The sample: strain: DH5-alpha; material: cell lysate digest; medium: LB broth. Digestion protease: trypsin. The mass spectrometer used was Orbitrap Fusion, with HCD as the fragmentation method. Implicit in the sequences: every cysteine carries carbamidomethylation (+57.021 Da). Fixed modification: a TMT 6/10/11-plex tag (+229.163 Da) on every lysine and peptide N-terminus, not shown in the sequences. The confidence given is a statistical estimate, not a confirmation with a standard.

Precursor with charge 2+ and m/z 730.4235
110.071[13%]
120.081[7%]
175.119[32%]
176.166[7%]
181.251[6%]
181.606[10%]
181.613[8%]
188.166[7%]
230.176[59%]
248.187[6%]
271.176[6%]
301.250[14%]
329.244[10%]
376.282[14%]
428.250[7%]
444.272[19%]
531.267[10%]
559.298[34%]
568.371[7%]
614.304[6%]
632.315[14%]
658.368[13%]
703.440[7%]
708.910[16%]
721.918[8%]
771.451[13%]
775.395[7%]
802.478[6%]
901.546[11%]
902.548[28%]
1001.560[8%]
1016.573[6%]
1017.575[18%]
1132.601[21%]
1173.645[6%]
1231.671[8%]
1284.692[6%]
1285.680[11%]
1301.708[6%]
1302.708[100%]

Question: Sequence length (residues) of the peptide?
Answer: 12 amino acid residues.

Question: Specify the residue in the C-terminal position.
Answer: Arginine, written R.

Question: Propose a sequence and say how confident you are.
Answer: VDDVITAGTAIR (99%)

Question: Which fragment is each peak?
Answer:
175.119: y1+ +R
802.478: y8+
901.546: y9+ +V
1016.573: y10+ +D
329.244: b1+ +V
444.272: b2+ +D
559.298: b3+ +D
658.368: b4+ +V
771.451: b5+ +I
271.176: y2-NH3+
301.250: a1+
721.918: prec-NH3++